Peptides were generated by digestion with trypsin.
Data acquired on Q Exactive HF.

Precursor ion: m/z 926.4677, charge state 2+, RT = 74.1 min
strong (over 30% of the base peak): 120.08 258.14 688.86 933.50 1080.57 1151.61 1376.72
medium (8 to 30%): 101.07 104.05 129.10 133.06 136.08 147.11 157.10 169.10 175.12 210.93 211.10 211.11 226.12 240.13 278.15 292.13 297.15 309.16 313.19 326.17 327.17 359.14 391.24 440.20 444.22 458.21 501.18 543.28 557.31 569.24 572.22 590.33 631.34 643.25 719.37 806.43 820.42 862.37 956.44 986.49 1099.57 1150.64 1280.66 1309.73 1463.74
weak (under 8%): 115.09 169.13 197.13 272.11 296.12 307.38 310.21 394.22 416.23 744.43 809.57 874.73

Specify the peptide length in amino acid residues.
17 residues long.

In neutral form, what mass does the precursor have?
1850.921 Da, calculated as (m/z − 1.00728) × 2.

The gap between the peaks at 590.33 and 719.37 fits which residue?
The observed gap, 129.04, agrees with the residue mass of glutamate (E), 129.04.

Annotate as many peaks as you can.
147.11: y1+ +K, 278.15: y2+ +M, 391.24: y3+ +I, 590.33: y5+ +AQ, 719.37: y6+ +E, 820.42: y7+ +T, 933.50: y8+ +L, 1080.57: y9+ +F, 1151.61: y10+ +A, 1376.72: y12+ +PQ, 688.86: y12++, 1463.74: y13+ +S, 157.10: b2+ +VG, 258.14: b3+ +T, 240.13: b3-H2O+, 458.21: b5-H2O+, 129.10: a2+, 226.12: internal-PQ, 297.15: internal-PQA, 313.19: internal-AQI, 444.22: internal-PQAF, 557.31: internal-PQAFL, 101.07: immonium Q, 104.05: immonium M, 120.08: immonium F

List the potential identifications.
VGTMSPQAFLTEAQIMK
Estimated confidence: 0.99
Competing matches: none found

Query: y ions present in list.
y1, y2, y3, y5, y6, y7, y8, y9, y10, y12 and y13.

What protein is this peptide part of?
Tyrosine-protein kinase (LOC116293579, A0A6P8HPA2, Actinia tenebrosa), residues 293 to 309.

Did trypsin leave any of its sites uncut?
Zero.